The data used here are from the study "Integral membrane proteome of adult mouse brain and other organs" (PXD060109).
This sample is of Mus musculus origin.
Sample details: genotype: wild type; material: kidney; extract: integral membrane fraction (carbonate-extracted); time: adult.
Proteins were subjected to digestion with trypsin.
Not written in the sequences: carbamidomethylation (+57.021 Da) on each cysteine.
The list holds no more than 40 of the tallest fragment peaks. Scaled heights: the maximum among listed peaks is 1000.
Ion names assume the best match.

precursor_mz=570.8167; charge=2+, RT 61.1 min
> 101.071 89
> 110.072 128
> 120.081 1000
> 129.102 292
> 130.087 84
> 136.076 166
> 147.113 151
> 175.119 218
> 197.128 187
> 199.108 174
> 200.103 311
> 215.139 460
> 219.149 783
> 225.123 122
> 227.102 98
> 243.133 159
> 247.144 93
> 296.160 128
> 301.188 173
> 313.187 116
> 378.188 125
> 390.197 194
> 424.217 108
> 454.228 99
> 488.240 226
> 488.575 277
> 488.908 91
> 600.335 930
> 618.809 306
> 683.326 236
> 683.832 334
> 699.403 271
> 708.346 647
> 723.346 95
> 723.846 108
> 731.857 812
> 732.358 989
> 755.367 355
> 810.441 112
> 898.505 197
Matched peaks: {"147.113": "y1 +K", "390.197": "y3 +NE", "600.335": "y5 +PI", "699.403": "y6 +V", "898.505": "y8 +AQ", "243.133": "b2 +EL", "129.102": "y1-H2O", "130.087": "y1-NH3", "810.441": "y7-NH3", "225.123": "b2-H2O", "296.160": "b3-H2O", "424.217": "b4-H2O", "215.139": "a2", "313.187": "internal-LAQ", "454.228": "internal-PINE", "101.071": "imm Q"}
Best candidate: ELAQVPINEK (confident, 99%)
Modifications: none | Chemical formula: C50H85N13O17 | Calculated mass: 1139.6186 Da | Error: +0.2 ppm | Bonds covered: 5 of 9 | Observed mass: 1139.619 Da | Stretches of unproven order: E1-L2, A3-Q4, P6-I7, N8-E9